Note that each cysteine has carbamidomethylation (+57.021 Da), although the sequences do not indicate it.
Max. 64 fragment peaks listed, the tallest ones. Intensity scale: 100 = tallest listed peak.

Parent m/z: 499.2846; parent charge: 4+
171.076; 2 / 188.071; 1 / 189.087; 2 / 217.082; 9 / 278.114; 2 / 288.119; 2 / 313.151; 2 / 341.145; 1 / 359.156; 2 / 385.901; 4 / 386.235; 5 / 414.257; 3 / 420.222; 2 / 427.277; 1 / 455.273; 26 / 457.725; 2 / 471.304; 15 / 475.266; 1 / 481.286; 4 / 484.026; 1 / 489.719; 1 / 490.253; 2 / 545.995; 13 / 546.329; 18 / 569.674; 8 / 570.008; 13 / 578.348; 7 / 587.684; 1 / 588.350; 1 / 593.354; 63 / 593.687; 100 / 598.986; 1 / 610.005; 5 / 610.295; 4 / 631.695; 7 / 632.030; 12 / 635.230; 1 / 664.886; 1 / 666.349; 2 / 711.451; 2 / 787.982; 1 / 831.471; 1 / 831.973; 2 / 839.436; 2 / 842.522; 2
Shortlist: {"TDAAPRAGVPSLKAAIAAKW": "90%"}
Precursor error: -0.8 ppm; Bonds covered: 8 of 19; Protein: superoxide dismutase (MSD3, A8J3M8); Species: Chlamydomonas reinhardtii; Order taken from the database: P5-V9, P10-A15, K19-W20
Peak identities:
ion	m/z
y18^3+i	593.69
y18^3	593.35
y16^3+i	546.33
y16^3	546.00
y17^3+i	570.01
y19^3+i	632.03
b2	217.08
y17^3	569.67
y19^3	631.70
y11^2	578.35
y11^3+i	386.24
y11^3	385.90
internal PRAGV	481.29
a2	189.09
b3	288.12
b18^2+i	831.97
b4	359.16
b9^2	420.22
b9	839.44
b4-H2O	341.15
b18^2	831.47
y5	588.35
y4	475.27

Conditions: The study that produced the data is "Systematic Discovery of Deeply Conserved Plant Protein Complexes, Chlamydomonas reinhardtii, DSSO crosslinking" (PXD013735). Species: Chlamydomonas reinhardtii. The sample: run type: fraction series; strain: UTEX 90; material: whole-cell native extract; treatment: DSSO crosslinking (0.5 mM, 1 hour); extract: size exclusion chromatography fraction of native extract; fraction: SEC fraction 14. The protease used was chymotrypsin. Fragmentation: CID; instrument: Orbitrap Fusion Lumos.